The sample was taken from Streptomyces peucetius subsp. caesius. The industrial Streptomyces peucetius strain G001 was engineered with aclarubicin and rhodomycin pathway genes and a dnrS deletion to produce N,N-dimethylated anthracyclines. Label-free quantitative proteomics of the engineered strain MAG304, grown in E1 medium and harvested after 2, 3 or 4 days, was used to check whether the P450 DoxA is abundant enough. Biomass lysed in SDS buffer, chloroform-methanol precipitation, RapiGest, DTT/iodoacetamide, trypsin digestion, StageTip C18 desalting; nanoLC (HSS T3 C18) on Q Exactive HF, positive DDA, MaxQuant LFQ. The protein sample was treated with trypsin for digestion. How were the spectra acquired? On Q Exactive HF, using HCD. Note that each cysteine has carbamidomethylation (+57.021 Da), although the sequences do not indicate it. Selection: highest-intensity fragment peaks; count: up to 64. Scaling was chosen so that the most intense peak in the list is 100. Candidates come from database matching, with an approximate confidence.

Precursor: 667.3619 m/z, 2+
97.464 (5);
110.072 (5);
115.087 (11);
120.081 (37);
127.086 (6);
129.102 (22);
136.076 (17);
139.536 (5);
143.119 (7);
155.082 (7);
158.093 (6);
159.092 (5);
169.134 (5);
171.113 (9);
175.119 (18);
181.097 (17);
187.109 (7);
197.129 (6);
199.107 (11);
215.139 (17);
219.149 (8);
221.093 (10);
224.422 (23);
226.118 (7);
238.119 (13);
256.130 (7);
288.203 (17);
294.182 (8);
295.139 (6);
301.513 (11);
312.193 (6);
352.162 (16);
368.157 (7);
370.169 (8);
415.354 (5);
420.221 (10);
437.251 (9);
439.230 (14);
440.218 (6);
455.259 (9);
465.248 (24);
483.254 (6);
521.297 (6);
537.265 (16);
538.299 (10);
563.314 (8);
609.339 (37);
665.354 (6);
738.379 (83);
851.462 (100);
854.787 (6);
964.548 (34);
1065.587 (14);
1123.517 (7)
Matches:
* GGGPTLIEAVTYR | 99%
Elemental formula: C59H96N16O19
Mass error: +4.1 ppm
Cleavages seen: 8 of 12
From protein: Pyruvate dehydrogenase (Acetyl-transferring) E1 component subunit alpha (pdhA, A0ABY6IHU1)
Protein's organism: Streptomyces peucetius
Identified fragments:
97.464 (5) = none;
110.072 (5) = none;
115.087 (11) = none;
120.081 (37) = none;
127.086 (6) = internal-GP-CO;
129.102 (22) = none;
136.076 (17) = immonium Y;
139.536 (5) = none;
143.119 (7) = internal-AV-CO;
155.082 (7) = internal-GP;
158.093 (6) = y1-NH3;
159.092 (5) = none;
169.134 (5) = none;
171.113 (9) = internal-AV;
175.119 (18) = y1;
181.097 (17) = internal-PT-H2O;
187.109 (7) = none;
197.129 (6) = internal-TL-H2O;
199.107 (11) = internal-PT;
215.139 (17) = internal-TL;
219.149 (8) = none;
221.093 (10) = none;
224.422 (23) = none;
226.118 (7) = none;
238.119 (13) = internal-GPT-H2O;
256.130 (7) = internal-GPT;
288.203 (17) = none;
294.182 (8) = internal-PTL-H2O;
295.139 (6) = none;
301.513 (11) = none;
312.193 (6) = internal-PTL;
352.162 (16) = b5-H2O;
368.157 (7) = none;
370.169 (8) = b5;
415.354 (5) = none;
420.221 (10) = none;
437.251 (9) = none;
439.230 (14) = y3;
440.218 (6) = none;
455.259 (9) = a6;
465.248 (24) = b6-H2O;
483.254 (6) = b6;
521.297 (6) = none;
537.265 (16) = none;
538.299 (10) = y4;
563.314 (8) = none;
609.339 (37) = y5;
665.354 (6) = none;
738.379 (83) = y6;
851.462 (100) = y7;
854.787 (6) = none;
964.548 (34) = y8;
1065.587 (14) = y9;
1123.517 (7) = none